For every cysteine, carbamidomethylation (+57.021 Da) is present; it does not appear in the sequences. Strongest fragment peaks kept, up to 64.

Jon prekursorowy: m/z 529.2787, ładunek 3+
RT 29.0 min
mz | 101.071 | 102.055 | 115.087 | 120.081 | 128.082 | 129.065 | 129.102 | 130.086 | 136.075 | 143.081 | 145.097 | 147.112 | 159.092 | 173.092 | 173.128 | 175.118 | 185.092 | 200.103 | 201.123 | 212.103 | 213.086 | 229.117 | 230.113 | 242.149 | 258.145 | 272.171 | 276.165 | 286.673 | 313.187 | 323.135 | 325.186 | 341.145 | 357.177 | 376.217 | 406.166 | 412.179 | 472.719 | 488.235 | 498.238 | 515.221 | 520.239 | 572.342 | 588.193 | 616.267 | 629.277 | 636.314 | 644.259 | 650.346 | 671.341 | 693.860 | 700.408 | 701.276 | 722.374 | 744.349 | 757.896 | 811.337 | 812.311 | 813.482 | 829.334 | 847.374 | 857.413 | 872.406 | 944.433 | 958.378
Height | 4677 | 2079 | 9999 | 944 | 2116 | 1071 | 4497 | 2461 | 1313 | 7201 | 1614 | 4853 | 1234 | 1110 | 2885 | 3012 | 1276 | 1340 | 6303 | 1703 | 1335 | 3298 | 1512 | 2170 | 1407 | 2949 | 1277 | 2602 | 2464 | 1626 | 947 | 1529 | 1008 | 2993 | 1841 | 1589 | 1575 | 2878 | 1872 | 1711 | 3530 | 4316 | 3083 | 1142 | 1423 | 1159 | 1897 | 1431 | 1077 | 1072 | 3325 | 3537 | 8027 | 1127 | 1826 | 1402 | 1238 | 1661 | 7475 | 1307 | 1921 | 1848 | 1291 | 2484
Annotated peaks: 147.112 y1+ | 376.217 y3+ | 572.342 y5+ | 286.673 y5++ | 700.408 y7+ | 813.482 y8+ | 650.346 y12++ | 693.860 y13++ | 722.374 y14++ | 757.896 y15++ | 143.081 b2+ | 200.103 b3+ | 129.102 y1-H2O+ | 130.086 y1-NH3+ | 258.145 y2-NH3+ | 313.187 y6-H2O++ | 115.087 a2+ | 242.149 int LGA | 325.186 int GAPV | 101.071 Imm-Q
Candidate peptides:
#1 AAGSDQDKLGAPVTQK	near certain
Mods: none; Calculated monoisotopic mass: 1584.8107 Da; Bonds covered: 9 of 15; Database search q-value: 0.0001

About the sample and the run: Organism of origin: Marchantia polymorpha. Sample details: run type: fraction series; material: thallus with rhizoids; pooled conditions: Tak-1, Tak-2, Mpfer-1, Mpmri-1; extract: strong cation exchange fractionation; fraction: SCX fraction 5. Proteolysis: trypsin. Instrument = Q Exactive Plus; fragmentation = HCD.